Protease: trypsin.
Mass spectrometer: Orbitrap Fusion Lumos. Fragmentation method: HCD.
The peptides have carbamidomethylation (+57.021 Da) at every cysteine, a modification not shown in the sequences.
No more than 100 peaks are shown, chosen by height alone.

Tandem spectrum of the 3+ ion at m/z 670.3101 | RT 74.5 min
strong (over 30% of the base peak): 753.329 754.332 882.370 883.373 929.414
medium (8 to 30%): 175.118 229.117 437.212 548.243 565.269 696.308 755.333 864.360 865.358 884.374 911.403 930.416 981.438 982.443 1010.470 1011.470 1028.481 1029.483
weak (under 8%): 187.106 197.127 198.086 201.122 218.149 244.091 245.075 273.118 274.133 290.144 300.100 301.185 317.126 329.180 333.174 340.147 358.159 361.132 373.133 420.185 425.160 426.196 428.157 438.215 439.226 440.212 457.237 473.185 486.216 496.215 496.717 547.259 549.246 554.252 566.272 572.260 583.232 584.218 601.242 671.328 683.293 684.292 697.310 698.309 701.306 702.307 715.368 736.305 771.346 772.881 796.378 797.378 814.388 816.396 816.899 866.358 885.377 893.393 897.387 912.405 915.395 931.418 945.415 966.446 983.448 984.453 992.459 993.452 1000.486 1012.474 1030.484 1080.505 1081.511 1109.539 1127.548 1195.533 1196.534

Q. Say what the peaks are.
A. y(6) = 753.329 | y(7) = 882.370 | y(7) 13C = 883.373 | y(6) 13C = 754.332 | b(9) = 929.414 | y(8) = 981.438 | y(4) = 565.269 | y(3) = 437.212 | b(10) = 1028.481 | b(9) 13C = 930.416 | b(10)-H2O = 1010.470 | y(5) = 696.308 | y(1) = 175.118 | y(7)-H2O = 864.360 | y(7) 13C2 = 884.374 | y(8) 13C = 982.443 | b(9)-H2O = 911.403 | b(10) 13C = 1029.483 | y(6) 13C2 = 755.333 | y(4)-NH3 = 548.243 | internal LD = 229.117 | b(10)-H2O 13C = 1011.470 | y(7)-H2O 13C = 865.358 | b(7)-H2O = 683.293 | y(4) 13C = 566.272 | y(2) = 290.144 | y(8) 13C2 = 983.448 | b(7) = 701.306 | y(5) 13C = 697.310 | b(6) = 572.260 | b(9)-H2O 13C = 912.405 | internal LD-CO = 201.122 | internal DELD = 473.185 | b(8)-H2O = 796.378 | y(3) 13C = 438.215 | y(7)-H2O 13C2 = 866.358 | a(4) = 301.185 | b(3)-H2O = 198.086 | internal GMQ = 317.126 | b(6)-H2O = 554.252 | b(5) = 457.237 | y(9) = 1080.505 | b(4) = 329.180 | b(8) = 814.388 | b(9) 13C2 = 931.418 | y(10) = 1195.533 | y(6)-NH3 = 736.305 | y(3)-NH3 = 420.185 | a(10) = 1000.486 | b(7)-H2O 13C = 684.292 | b(10) 13C2 = 1030.484 | y(4)-NH3 13C = 549.246 | b(10)-H2O 13C2 = 1012.474 | internal DE = 245.075 | y(10) 13C = 1196.534 | y(9) 13C = 1081.511 | b(5)-NH3 = 440.212 | y(2)-NH3 = 273.118 | b(5)-H2O = 439.226 | y(7) 13C3 = 885.377 | y(5)-NH3++ = 340.147 | y(4)-H2O++ = 274.133 | internal DEL = 358.159 | y(4)-H2O = 547.259 | internal QD = 244.091 | b(11) = 1127.548 | internal LQDE = 486.216 | b(7) 13C = 702.307 | b(11)-H2O = 1109.539 | internal QDE = 373.133 | b(8)-H2O 13C = 797.378 | y(8) 13C3 = 984.453 | y(5) 13C2 = 698.309

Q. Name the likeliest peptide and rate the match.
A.
- GTGLQDELDVVEGMQFDR: almost certain

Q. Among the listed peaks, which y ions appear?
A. y1, y2, y3, y4, y5, y6, y7, y8, y9 and y10.

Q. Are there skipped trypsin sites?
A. Missed cleavages: none.

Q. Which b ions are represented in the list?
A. b4, b5, b6, b7, b8, b9, b10 and b11.